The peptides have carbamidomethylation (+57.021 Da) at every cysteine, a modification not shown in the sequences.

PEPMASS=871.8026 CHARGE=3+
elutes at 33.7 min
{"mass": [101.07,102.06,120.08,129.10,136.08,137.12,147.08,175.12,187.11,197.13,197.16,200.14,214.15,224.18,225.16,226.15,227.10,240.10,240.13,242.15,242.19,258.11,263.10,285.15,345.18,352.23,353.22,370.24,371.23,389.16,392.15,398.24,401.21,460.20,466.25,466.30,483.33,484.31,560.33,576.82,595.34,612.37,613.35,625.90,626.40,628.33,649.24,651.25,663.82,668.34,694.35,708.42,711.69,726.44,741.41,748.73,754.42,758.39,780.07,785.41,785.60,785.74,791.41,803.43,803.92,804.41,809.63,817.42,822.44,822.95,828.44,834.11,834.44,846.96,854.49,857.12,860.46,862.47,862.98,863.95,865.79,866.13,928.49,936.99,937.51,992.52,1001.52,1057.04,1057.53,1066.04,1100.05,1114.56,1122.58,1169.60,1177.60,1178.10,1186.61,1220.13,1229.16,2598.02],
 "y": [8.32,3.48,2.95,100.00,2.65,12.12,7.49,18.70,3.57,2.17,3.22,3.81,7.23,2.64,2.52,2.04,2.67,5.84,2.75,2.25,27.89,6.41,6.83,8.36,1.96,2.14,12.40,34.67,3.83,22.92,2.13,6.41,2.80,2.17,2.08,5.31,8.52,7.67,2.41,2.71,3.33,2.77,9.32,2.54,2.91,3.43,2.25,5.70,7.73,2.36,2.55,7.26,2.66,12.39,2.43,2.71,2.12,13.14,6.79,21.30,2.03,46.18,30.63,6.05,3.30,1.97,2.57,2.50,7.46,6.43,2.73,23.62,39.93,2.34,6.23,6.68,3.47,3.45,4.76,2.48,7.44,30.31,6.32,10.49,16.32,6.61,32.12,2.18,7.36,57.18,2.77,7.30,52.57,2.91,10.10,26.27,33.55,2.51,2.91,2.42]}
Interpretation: LKQIEEQTKKAQQELEEQTRR - almost certain
Modifications: none; Intensity explained: 57%; Bonds covered: 13 of 20; From protein: Moesin (MSN, P26038); Organism: Homo sapiens; Stretches of unproven order: Q7-T8, A11-E14, L15-E16, Q18-R20
Annotated peaks: 101.07 [imm. Q], 102.06 [imm. E], 175.12 [y1], 200.14 [internal KA], 214.15 [internal QI-CO], 224.18 [b2-H2O], 225.16 [b2-NH3], 240.10 [internal EQ-H2O], 242.15 [internal QI], 242.19 [b2], 258.11 [internal EQ], 345.18 [y5²⁺], 352.23 [b3-H2O], 353.22 [b3-NH3], 370.24 [b3], 466.25 [y7²⁺], 466.30 [b4-NH3], 483.33 [b4], 560.33 [y4], 595.34 [b5-NH3], 612.37 [b5], 694.35 [y11²⁺], 741.41 [b6], 758.39 [y12²⁺], 791.41 [y19³⁺], 822.44 [y13²⁺], 834.11 [y20³⁺], 834.44 [y20³⁺ M+1], 863.95 [y14-H2O²⁺], 865.79 [prec-H2O³⁺], 866.13 [prec-NH3³⁺], 928.49 [y15-NH3²⁺], 936.99 [y15²⁺], 992.52 [y16-H2O²⁺], 1001.52 [y16²⁺], 1057.04 [y17-H2O²⁺], 1057.53 [y17-NH3²⁺], 1066.04 [y17²⁺], 1122.58 [y18²⁺], 1177.60 [y19-H2O²⁺], 1178.10 [y19-NH3²⁺], 1186.61 [y19²⁺], 1220.13 [b20²⁺]

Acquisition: Sample origin: Homo sapiens. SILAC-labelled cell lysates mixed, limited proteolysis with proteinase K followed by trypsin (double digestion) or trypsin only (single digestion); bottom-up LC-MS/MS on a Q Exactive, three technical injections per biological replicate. Experimental condition: material: cell lysate; method: SILAC, Q Exactive; silac pair: MCF-10A vs MCF-7. The protein sample was treated with trypsin for digestion. Fragment ions were generated by HCD.